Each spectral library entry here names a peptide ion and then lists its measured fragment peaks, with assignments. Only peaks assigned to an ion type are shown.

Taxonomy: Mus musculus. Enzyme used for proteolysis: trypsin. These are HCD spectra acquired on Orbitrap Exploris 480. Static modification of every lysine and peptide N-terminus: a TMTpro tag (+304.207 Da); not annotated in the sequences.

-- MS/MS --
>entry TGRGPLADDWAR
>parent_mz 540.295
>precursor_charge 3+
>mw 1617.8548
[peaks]
{155.083, 7.0%} <int(GP)>
{158.094, 17.3%} <y1-NH3>
{159.093, 44.3%} <immonium W>
{175.120, 73.1%} <y1>
{229.131, 15.9%} <y2-NH3>
{246.158, 7.9%} <y2>
{258.125, 5.0%} <int(WA)>
{305.216, 8.2%} <cleaved tag>
{310.198, 8.6%} <b3++>
{330.195, 8.4%} <b4-NH3++>
{378.723, 8.3%} <b5-NH3++>
{415.212, 6.6%} <y3-NH3>
{432.238, 100.0%} <y3>
{536.811, 14.2%} <b8++>
{547.265, 41.9%} <y4>
{594.325, 60.4%} <b9++>
{602.361, 7.8%} <b3-NH3>
{659.383, 40.6%} <b4-NH3>
{662.293, 17.6%} <y5>
{687.366, 10.5%} <b10++>
{733.331, 35.2%} <y6>
{846.415, 10.4%} <y7>
{943.469, 17.4%} <y8>
{1000.491, 30.0%} <y9>
{1196.591, 11.7%} <y11-NH3>
How sure: 0.99

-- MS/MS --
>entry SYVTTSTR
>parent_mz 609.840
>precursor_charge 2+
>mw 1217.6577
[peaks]
{136.077, 18.6%} <immonium Y>
{158.093, 31.1%} <y1-NH3>
{175.120, 100.0%} <y1>
{259.142, 34.4%} <y2-NH3>
{276.169, 17.6%} <y2>
{305.216, 9.5%} <cleaved tag>
{346.174, 26.1%} <y3-NH3>
{363.201, 26.8%} <y3>
{392.250, 22.4%} <b1>
{447.223, 13.3%} <y4-NH3>
{464.250, 32.5%} <y4>
{548.271, 11.6%} <y5-NH3>
{555.313, 55.0%} <b2>
{565.298, 32.6%} <y5>
{600.836, 20.0%} <p-H2O++>
{626.389, 16.4%} <a3>
{654.383, 63.0%} <b3>
{664.367, 13.7%} <y6>
{737.423, 27.2%} <b4-H2O>
{755.433, 40.4%} <b4>
{827.431, 19.4%} <y7>
{838.470, 13.9%} <b5-H2O>
{856.482, 16.6%} <b5>
{925.503, 14.6%} <b6-H2O>
How sure: 0.99

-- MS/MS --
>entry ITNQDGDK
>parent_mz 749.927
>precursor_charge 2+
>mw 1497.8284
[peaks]
{305.216, 95.5%} <cleaved tag>
{390.306, 50.3%} <a1>
{418.301, 94.3%} <b1>
{451.323, 100.0%} <y1>
{519.350, 40.1%} <b2>
{566.350, 14.8%} <y2>
{605.398, 7.8%} <a3>
{623.373, 97.1%} <y3>
{633.394, 33.2%} <b3>
{738.399, 33.7%} <y4>
{740.923, 9.9%} <p-H2O++>
{761.453, 28.8%} <b4>
{848.450, 21.1%} <y5-H2O>
{866.459, 22.7%} <y5>
{876.482, 73.3%} <b5>
{933.504, 11.1%} <b6>
{980.504, 27.6%} <y6>
{1048.530, 45.1%} <b7>
{1063.543, 7.9%} <y7-H2O>
{1064.527, 8.1%} <y7-NH3>
{1081.552, 58.2%} <y7>
How sure: 0.99

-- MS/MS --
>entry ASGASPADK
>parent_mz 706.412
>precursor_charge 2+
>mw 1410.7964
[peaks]
{305.216, 42.1%} <cleaved tag>
{348.258, 17.7%} <a1>
{376.254, 58.3%} <b1>
{451.323, 83.9%} <y1>
{463.286, 15.4%} <b2>
{566.351, 16.0%} <y2>
{591.346, 48.5%} <b4>
{650.385, 17.8%} <a5>
{678.378, 100.0%} <b5>
{734.441, 94.6%} <y4>
{821.476, 29.5%} <y5>
{846.472, 10.2%} <b7>
{961.496, 55.2%} <b8>
{1036.566, 22.2%} <y8>
How sure: 0.98

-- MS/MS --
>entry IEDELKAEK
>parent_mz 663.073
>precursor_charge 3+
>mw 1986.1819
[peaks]
{305.215, 79.4%} <cleaved tag>
{390.307, 33.0%} <a1>
{418.301, 68.5%} <b1>
{451.323, 100.0%} <y1>
{547.345, 25.7%} <b2>
{580.367, 46.5%} <y2>
{651.404, 82.3%} <y3>
{668.906, 40.8%} <b6++>
{785.459, 30.1%} <y8++>
{791.417, 52.3%} <b4>
{904.501, 50.6%} <b5>
How sure: 0.99